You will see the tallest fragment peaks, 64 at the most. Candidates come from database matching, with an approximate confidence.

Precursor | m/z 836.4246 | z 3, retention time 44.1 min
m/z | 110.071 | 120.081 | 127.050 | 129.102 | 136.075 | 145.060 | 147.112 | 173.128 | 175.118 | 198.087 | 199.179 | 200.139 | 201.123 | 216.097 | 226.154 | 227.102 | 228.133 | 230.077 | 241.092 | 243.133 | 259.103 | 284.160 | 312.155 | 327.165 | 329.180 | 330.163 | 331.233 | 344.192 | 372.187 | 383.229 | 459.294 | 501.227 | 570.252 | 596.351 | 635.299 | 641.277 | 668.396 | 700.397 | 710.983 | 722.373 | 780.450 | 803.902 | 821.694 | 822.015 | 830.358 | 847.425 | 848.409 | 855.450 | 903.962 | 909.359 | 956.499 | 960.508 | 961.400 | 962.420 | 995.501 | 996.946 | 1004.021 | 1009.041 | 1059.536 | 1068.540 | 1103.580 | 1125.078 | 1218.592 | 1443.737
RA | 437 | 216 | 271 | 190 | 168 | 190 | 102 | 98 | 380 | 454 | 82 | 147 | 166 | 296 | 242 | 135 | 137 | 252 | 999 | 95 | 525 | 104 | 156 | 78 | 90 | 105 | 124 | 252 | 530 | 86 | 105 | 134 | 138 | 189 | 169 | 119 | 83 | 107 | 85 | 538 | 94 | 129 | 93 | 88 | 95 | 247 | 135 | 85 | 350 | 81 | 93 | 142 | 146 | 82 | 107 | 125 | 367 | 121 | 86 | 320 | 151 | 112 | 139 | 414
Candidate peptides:
1. [Carbamyl]-TNLESILSYPKDFTC[Carbamidomethyl]VHQALK (very high)
Chemical formula: C111H175N29O35S; Monoisotopic mass: 2506.2526 Da; Bond coverage: 16 of 20; Protein match: Plasma protease C1 inhibitor (SERPING1, P05155); Species: Homo sapiens; Neutral mass: 2506.252 Da; Stretches of unproven order: P10-K11, D12-F13, C15-V16, A19-L20
Fragment assignments:
  110.071 immonium H
  120.081 immonium F
  129.102 y1-18
  136.075 immonium Y
  145.060 b1
  147.112 y1
  173.128 internal SI-28
  200.139 internal NL-28
  201.123 internal SI
  226.154 internal PK
  228.133 internal NL
  241.092 b2-18
  243.133 internal LE
  259.103 b2
  312.155 internal LES-18
  330.163 internal LES
  331.233 y3
  344.192 a3
  372.187 b3
  459.294 y4
  501.227 b4
  570.252 b5-18
  596.351 y5
  722.373 y12^2
  803.902 y13^2
  847.425 y14^2
  855.450 y7
  903.962 y15^2
  956.499 y8
  960.508 y16^2
  995.501 y17-17^2
  1004.021 y17^2
  1059.536 y18-18^2
  1068.540 y18^2
  1125.078 y19^2
  1218.592 y10
  1443.737 y12

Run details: Organism of origin: Homo sapiens. Sample conditions: material: urine; clinical group: healthy; extract: protein fraction (ultrafiltration retentate, digested); fraction: fraction 6; method: LC-MS/MS, Q Exactive. The technique used to fragment the peptides was HCD.